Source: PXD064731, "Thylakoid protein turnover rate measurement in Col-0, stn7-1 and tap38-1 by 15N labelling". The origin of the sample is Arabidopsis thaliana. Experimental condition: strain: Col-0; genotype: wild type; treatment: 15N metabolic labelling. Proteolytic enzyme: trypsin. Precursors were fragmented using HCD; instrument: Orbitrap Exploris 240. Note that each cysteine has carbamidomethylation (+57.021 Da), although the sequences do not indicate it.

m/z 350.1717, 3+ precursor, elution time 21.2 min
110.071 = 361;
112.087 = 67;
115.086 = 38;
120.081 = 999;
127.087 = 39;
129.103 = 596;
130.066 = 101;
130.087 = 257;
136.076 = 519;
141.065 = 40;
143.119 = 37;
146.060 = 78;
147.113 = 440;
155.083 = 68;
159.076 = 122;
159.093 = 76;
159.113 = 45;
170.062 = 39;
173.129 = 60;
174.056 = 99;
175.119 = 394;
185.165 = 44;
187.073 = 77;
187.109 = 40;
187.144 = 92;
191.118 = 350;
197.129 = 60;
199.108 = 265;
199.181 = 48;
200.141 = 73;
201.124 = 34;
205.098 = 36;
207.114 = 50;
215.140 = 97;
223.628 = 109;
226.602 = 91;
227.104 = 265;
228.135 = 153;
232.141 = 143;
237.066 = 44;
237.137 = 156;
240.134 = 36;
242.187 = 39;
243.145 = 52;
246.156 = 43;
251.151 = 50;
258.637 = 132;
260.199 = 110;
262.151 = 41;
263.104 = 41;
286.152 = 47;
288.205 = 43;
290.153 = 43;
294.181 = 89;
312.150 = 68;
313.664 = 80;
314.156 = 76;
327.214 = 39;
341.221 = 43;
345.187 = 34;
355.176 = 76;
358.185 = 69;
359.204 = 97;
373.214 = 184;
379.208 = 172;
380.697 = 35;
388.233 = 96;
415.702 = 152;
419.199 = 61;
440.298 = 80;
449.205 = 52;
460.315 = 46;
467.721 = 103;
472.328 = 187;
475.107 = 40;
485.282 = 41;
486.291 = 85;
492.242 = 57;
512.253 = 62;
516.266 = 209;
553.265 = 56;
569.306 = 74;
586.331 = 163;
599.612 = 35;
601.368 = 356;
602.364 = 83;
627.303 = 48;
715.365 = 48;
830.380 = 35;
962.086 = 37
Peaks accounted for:
175.119  y1
232.141  y2
379.208  y3
516.266  y4
258.637  y4(2+)
715.365  y6
358.185  y6(2+)
830.380  y7
415.702  y7(2+)
627.303  y5-NH3
314.156  y5-NH3(2+)
191.118  a2
110.071  imm H
112.087  imm R-NH3
120.081  imm F
Proposed peptide: AFDAQHFGR
Confidence: 99%
PTMs: none | Calculated monoisotopic mass: 1047.4886 Da | Mass error: +4.4 ppm | Explained intensity: 31% | Order taken from the database: A1-F2, A4-Q5